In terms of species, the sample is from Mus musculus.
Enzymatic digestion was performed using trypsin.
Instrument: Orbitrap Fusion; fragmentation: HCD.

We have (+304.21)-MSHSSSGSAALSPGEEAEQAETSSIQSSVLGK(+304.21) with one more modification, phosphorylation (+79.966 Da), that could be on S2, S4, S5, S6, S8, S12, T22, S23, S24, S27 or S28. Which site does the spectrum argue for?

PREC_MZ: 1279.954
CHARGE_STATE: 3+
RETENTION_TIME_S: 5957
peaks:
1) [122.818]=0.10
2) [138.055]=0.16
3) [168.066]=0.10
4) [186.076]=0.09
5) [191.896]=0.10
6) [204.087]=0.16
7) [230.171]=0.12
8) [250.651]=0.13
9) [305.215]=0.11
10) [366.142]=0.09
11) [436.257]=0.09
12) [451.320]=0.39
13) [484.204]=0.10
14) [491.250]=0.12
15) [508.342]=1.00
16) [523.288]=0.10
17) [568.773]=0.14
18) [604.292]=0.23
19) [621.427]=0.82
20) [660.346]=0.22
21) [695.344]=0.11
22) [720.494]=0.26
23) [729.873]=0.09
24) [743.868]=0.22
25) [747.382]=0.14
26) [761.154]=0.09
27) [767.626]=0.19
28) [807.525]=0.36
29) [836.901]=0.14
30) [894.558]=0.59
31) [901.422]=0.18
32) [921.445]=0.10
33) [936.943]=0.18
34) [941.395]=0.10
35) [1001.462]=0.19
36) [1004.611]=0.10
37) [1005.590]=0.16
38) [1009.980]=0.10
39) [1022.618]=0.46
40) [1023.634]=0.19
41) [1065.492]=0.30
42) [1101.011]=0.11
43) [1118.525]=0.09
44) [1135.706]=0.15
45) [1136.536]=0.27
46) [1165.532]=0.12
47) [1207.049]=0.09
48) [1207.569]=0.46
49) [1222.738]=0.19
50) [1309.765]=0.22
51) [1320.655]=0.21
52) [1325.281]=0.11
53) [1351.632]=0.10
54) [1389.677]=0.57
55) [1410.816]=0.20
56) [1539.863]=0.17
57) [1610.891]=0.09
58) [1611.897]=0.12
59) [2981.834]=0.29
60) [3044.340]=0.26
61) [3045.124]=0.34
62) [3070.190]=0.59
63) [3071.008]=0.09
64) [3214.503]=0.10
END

Looking at b10^2+ at 604.292, b9 at 1136.536 and b10 at 1207.569, the match is with S12, not with S8. With the modification on S12 there is a fit to b10^2+ at 604.292, b9 at 1136.536 and b10 at 1207.569; with it on S6 there is not. Checked against b10^2+ at 604.292, b9 at 1136.536 and b10 at 1207.569: S12 fits, no fit for S5. So it is S12: (+304.21)-MSHSSSGSAALS(+79.97)PGEEAEQAETSSIQSSVLGK(+304.21).

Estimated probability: 99%
Peak assignments: cleaved tag = 305.215, b1 = 436.257, y1 = 451.320, PGEEA internal = 484.204, y2 = 508.342, b2 = 523.288, b9^2+ = 568.773, b10^2+ = 604.292, y3 = 621.427, b3 = 660.346, b12-98^2+ = 695.344, y4 = 720.494, b13-98^2+ = 743.868, b4 = 747.382, y5 = 807.525, b15-98^2+ = 836.901, y6 = 894.558, b16-98^2+ = 901.422, b6 = 921.445, b17-98^2+ = 936.943, b16-18^2+ = 941.395, b18-98^2+ = 1001.462, y7-18 = 1004.611, y7-17 = 1005.590, y7 = 1022.618, b8 = 1065.492, b20-98^2+ = 1101.011, b9-18 = 1118.525, y8 = 1135.706, b9 = 1136.536, b21-98^2+ = 1165.532, b10 = 1207.569, y9 = 1222.738, y10 = 1309.765, b11 = 1320.655, b12-98 = 1389.677, y11 = 1410.816, y12 = 1539.863, y13 = 1610.891, y13 isotope = 1611.897